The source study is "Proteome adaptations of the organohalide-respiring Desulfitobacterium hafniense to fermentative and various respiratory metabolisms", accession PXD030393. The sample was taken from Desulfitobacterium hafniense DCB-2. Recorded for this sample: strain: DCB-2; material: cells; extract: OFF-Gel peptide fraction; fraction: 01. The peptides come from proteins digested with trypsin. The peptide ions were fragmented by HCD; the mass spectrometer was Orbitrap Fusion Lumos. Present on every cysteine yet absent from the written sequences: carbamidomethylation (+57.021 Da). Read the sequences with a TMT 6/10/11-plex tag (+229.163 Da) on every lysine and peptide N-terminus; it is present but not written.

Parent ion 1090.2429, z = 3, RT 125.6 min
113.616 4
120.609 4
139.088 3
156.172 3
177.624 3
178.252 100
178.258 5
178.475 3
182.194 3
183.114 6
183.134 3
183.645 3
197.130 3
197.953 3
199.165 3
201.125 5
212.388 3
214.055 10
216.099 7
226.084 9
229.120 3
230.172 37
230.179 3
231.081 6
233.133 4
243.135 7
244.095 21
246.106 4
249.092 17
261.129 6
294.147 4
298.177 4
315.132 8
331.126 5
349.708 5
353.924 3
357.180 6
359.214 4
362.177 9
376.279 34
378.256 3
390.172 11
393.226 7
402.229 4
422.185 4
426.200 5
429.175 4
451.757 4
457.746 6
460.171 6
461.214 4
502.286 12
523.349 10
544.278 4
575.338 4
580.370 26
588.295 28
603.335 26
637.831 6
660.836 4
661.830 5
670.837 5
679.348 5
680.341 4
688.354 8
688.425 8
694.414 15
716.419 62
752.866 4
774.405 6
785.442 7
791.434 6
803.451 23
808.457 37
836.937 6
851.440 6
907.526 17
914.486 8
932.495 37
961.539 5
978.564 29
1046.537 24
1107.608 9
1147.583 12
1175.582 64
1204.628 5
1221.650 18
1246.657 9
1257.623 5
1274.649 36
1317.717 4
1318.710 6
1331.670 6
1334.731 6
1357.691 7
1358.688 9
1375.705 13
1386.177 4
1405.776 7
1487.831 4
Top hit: GGGTTLSENEVTM[Oxidation]LEVALNEAVNNGFK (99%)
Elemental formula: C134[13C]8H232N34[15N]2O49S; Calculated monoisotopic mass: 3267.6699 Da; Precursor error: +11.3 ppm; Bonds covered: 20 of 26; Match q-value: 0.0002; Protein: Putative anti-sigma regulatory factor, serine/threonine protein kinase (Dhaf_4432, B8FVN5); Location: 35-61; Organism: Desulfitobacterium hafniense
Annotation:
1175.582  b10
716.419  b6
932.495  b8
230.172  tag ion
808.457  y5
1274.649  b11
376.279  y1
978.564  y7
580.370  y3
603.335  b5
1046.537  b9
803.451  b7
244.095  int(EN)
1221.650  y9
249.092  int(TM[Oxidation])
907.526  y6
694.414  y4
1375.705  b12
502.286  b4
1147.583  a10
390.172  int(M[Oxidation]LE)
523.349  y2
1107.608  y8
226.084  int(EN-H2O)
1246.657  a11
1358.688  b12-H2O isotope
362.177  int(TM[Oxidation]L)
315.132  int(NEA)
914.486  b8-H2O
688.425  a6
1405.776  y11
243.135  int(LE)
785.442  b7-H2O
216.099  int(GGT)
1357.691  b12-H2O
183.114  int(LS-H2O)
1318.710  y10-NH3 isotope
261.129  int(M[Oxidation]L)
791.434  y5-NH3
460.171  int(SENE)
231.081  int(TM[Oxidation]-H2O)
1334.731  y10
357.180  int(LNE)
331.126  int(SEN)
961.539  y7-NH3
1204.628  y9-NH3
201.125  int(LS)
1257.623  b11-NH3
575.338  a5
1317.717  y10-NH3
233.133  int(M[Oxidation]L-CO)
229.120  int(EV)